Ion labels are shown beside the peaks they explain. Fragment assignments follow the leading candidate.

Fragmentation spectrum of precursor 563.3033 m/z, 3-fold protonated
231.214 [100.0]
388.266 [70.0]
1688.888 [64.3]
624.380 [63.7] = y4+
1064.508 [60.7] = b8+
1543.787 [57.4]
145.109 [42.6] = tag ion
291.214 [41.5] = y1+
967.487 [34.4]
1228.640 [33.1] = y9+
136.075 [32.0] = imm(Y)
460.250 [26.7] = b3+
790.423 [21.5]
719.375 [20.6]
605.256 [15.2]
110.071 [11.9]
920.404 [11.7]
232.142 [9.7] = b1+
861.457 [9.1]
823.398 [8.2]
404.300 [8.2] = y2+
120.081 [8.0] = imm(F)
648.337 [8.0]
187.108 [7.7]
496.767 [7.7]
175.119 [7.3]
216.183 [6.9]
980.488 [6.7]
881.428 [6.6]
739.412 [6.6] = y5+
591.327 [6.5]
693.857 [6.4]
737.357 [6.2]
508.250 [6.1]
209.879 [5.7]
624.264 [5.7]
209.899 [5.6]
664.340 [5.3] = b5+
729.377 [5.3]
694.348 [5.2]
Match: [+144.1021]-SLDFGERN[+0.9840]GYLK[+144.1021] (99%)
Chemical formula: C70[13C]6H118N18[15N]2O23
Monoisotopic mass: 1686.8821 Da
Mass error: +3.6 ppm
Intensity explained: 39%
Bond coverage: 7 of 11
Measured neutral mass: 1686.888 Da

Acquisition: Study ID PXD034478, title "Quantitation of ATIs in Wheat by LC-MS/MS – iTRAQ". The study covers Triticum aestivum and Triticum turgidum subsp. durum. Digestion was done with trypsin. Mass spectrometer: Q Exactive HF.